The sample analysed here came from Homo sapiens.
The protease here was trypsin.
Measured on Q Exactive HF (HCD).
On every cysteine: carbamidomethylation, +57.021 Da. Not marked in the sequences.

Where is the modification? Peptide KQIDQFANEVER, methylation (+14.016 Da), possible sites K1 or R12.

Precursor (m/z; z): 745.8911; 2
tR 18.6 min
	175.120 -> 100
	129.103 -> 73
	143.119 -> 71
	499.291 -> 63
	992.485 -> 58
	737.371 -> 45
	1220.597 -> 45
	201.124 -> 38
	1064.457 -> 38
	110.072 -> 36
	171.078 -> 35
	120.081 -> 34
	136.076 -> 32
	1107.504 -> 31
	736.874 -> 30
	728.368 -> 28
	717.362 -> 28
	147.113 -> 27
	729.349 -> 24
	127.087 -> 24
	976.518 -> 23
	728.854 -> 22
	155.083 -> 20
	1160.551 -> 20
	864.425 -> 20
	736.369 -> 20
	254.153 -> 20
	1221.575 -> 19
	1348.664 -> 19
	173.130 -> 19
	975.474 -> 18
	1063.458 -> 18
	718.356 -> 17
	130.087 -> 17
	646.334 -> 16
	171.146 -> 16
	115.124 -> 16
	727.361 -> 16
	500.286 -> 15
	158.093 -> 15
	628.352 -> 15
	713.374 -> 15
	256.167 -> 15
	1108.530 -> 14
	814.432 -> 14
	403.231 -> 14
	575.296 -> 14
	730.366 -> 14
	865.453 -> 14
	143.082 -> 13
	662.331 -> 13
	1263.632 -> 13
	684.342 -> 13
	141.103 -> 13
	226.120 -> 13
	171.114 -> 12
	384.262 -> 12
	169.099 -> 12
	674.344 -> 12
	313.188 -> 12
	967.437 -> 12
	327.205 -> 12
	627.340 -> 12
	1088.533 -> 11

It is on K1, making the peptide K[+14.0157]QIDQFANEVER. ion(s): y1 at 175.120, b4 at 499.291 and y8 at 992.485 | fits: K1 | does not fit: R12.

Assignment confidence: strong
Peak assignments: [(175.120, "y1"), (499.291, "b4"), (992.485, "y8"), (737.371, "precursor-NH3++"), (1220.597, "y10"), (120.081, "Imm-F"), (1107.504, "y9"), (736.874, "precursor-H2O++"), (717.362, "y6"), (864.425, "y7"), (254.153, "b2-NH3"), (1348.664, "y11"), (975.474, "y8-NH3"), (115.124, "a1"), (158.093, "y1-NH3"), (403.231, "y3"), (384.262, "b3"), (627.340, "b5"), (1088.533, "b9")]